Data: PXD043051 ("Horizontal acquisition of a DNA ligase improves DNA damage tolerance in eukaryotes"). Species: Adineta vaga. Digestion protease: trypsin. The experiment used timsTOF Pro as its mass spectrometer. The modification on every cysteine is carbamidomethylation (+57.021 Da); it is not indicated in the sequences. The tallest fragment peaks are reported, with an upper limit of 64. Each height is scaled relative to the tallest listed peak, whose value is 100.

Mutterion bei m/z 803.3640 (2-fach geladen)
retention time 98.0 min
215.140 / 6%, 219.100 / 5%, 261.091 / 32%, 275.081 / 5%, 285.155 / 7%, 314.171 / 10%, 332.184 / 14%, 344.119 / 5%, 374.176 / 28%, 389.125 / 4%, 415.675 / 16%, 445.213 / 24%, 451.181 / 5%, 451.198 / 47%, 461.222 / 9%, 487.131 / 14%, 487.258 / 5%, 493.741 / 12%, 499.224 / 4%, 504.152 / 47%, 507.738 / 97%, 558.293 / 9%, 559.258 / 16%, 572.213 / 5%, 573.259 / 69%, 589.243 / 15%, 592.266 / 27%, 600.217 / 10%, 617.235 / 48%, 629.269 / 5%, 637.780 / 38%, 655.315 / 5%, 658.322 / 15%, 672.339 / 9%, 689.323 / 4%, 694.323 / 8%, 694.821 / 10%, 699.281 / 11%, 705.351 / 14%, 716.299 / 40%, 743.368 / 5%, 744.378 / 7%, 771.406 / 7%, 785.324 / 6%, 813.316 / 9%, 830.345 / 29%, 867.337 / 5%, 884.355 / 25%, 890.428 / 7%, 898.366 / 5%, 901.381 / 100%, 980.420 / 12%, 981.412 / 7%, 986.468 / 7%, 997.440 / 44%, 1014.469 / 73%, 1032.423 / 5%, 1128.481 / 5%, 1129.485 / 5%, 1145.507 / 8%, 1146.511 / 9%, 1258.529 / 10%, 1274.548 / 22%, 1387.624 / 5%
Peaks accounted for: {"y2": 219.100, "int(ME)": 261.091, "b2": 275.081, "int(VNA)": 285.155, "y3-H2O": 314.171, "y3": 332.184, "int(NND)": 344.119, "int(IME)": 374.176, "b3": 389.125, "int(AIME)": 445.213, "y4": 461.222, "b4-NH3": 487.131, "int(IMEL)": 487.258, "b4": 504.152, "a5": 589.243, "y5": 592.266, "b5-NH3": 600.217, "b5": 617.235, "b6-NH3": 699.281, "y6": 705.351, "b6": 716.299, "b7-NH3": 813.316, "b7": 830.345, "b8-NH3": 884.355, "y8": 890.428, "b8": 901.381, "a9": 986.468, "b9-NH3": 997.440, "b9": 1014.469, "b10-NH3": 1128.481, "b10-NH3 isotope": 1129.485, "b10": 1145.507, "b10 isotope": 1146.511, "b11": 1274.548, "b12": 1387.624}
Potential peptides:
1. CNNDIVNAIMELAE, 99%
Formula: C65H108N18O25S2
Share of listed intensity explained: 62%
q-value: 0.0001